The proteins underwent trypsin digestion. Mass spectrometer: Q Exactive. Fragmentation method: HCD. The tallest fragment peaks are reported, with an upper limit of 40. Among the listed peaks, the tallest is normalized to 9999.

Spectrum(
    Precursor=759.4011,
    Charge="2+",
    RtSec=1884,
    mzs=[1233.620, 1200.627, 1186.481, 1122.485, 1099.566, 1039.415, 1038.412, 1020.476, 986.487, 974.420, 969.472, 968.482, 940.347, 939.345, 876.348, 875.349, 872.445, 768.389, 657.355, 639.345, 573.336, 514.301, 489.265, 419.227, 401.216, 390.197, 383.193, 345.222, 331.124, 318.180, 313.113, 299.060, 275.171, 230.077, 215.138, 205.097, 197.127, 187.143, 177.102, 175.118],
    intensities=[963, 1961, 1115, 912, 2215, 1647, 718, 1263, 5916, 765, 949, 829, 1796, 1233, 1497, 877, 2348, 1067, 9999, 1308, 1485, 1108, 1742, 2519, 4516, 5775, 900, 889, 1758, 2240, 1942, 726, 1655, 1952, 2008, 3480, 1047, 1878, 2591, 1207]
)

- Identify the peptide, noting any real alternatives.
  GFLTINSQPAVN(+0.98)GAK
Estimated confidence: 0.99

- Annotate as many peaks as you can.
  177.102 a2+
187.143 internal LT-CO
197.127 internal LT-H2O
205.097 b2+
215.138 internal LT
275.171 y3+
318.180 b3+
383.193 internal PAVN(+0.98)
390.197 y4+
401.216 b4-H2O+
419.227 b4+
489.265 y5+
514.301 b5-H2O+
657.355 y7+
768.389 y8-NH3+
872.445 y9+
968.482 y10-H2O+
986.487 y10+
1099.566 y11+
1200.627 y12+

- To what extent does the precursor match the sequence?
  Expected m/z 759.4016; deviation -0.6 ppm.

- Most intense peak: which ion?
  The peak at m/z 657.355 belongs to y7+, i.e. the last 7 residues (PAVNGAK), charge 1+.

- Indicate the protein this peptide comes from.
  Methylenetetrahydrofolate reductase (LOC104233360, A0A1U7WYR3, Nicotiana sylvestris), residues 435 to 449; number of other genes with the same peptide: 1.

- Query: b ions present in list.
  b2, b3 and b4.